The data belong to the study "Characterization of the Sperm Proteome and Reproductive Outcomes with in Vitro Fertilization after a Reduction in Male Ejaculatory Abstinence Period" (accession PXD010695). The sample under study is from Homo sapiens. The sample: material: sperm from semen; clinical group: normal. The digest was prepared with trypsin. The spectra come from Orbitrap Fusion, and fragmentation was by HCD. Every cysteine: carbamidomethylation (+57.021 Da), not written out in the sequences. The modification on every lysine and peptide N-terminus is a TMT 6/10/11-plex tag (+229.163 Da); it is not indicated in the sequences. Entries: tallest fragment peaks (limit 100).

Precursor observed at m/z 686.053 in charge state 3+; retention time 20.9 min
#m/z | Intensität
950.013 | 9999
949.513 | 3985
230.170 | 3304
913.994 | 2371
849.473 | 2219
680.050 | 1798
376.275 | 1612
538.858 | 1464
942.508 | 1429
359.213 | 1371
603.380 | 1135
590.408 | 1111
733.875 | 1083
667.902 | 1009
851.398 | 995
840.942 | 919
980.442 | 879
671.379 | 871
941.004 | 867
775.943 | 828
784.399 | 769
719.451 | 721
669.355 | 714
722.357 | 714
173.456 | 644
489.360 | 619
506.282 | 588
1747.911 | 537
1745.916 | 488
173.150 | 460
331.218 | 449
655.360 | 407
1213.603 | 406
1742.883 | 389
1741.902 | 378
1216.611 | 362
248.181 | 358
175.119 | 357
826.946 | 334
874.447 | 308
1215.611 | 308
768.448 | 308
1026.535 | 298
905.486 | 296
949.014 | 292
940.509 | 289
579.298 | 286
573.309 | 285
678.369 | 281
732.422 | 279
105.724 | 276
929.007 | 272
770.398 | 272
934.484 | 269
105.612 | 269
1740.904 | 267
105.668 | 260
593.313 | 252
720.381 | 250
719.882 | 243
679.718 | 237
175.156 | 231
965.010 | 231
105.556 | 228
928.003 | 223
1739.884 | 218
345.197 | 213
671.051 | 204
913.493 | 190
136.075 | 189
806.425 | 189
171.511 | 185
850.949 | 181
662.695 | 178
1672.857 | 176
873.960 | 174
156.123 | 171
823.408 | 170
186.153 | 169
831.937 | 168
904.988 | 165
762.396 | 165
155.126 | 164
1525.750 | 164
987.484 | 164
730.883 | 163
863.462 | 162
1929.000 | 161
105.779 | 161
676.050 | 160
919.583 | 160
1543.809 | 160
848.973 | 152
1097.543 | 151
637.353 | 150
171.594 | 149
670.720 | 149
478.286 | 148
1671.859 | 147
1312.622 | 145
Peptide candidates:
1. EFSEEEKETLK (prob. 99%)
Chemical formula: C83[13C]12H153N16[15N]3O30 | Calculated monoisotopic mass: 2055.1344 Da | Share of listed intensity explained: 41% | Cleavages seen: 10 of 10 | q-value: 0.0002 | From protein: Dynein axonemal intermediate chain 3 (DNAI3, Q8IWG1) | Protein positions: 261-271 | Taxon: Homo sapiens | Residues the ladder does not order: none
Fragment ions: 230.170 = tag ion, 331.218 = a1, 359.213 = b1, 376.275 = y1, 478.286 = a2, 489.360 = y2, 506.282 = b2, 538.858 = y5(2+), 590.408 = y3, 593.313 = b3, 603.380 = y6(2+), 667.902 = y7(2+), 669.355 = b7(2+), 680.050 = p-18(3+), 719.451 = y4, 722.357 = b4, 732.422 = y8(2+), 733.875 = b8(2+), 775.943 = y9(2+), 784.399 = b9(2+), 823.408 = a5, 831.937 = b10-18(2+), 840.942 = b10(2+), 849.473 = y10(2+), 851.398 = b5, 980.442 = b6